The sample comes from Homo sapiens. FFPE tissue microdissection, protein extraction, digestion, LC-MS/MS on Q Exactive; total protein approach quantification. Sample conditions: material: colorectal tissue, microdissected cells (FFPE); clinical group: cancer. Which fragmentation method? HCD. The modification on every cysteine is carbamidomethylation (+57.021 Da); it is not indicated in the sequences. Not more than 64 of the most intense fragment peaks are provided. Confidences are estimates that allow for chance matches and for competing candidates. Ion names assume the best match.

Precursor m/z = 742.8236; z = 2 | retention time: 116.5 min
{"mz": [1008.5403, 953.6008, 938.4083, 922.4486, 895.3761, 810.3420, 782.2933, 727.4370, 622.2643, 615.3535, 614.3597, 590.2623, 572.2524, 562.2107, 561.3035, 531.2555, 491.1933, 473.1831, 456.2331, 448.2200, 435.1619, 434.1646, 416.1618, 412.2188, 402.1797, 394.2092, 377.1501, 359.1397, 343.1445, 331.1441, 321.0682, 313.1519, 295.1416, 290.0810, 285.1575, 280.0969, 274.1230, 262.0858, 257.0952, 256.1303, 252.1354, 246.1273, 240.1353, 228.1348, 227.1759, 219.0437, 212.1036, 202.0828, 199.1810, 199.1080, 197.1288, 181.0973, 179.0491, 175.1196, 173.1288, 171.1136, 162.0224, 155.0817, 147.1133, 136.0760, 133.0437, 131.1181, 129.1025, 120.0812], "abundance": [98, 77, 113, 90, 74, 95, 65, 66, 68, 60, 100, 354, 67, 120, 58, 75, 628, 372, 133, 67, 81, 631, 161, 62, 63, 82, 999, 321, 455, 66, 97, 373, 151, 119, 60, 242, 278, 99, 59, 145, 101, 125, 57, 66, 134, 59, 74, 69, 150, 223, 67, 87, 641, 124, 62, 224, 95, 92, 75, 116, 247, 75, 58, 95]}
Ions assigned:
179.0491,y1 +C
280.0969,y2 +T
377.1501,y3 +P
491.1933,y5 +GG
590.2623,y6 +V
810.3420,y8 +GY
938.4083,y10 +GA
274.1230,b2 +IC
895.3761,b8
262.0858,y2-H2O
359.1397,y3-H2O
416.1618,y4-H2O
473.1831,y5-H2O
572.2524,y6-H2O
246.1273,a2
155.0817,GP internal
171.1136,IG internal
181.0973,PT-H2O internal
199.1080,PT internal
212.1036,GGP internal
256.1303,GPT internal
313.1519,GGPT internal
321.0682,CC internal
331.1441,CIG internal
402.1797,CIGA internal
133.0437,immonium C(cam)
136.0760,immonium Y
ID: ICCIGAGYVGGPTC
Probability correct: 99%
Modifications: only the fixed ones | Molecular formula: C61H97N17O20S3 | Taxon: Homo sapiens | Neutral mass: 1483.633 Da | Order not shown by the fragments: I1-C2, C3-I4, G5-A6, G7-Y8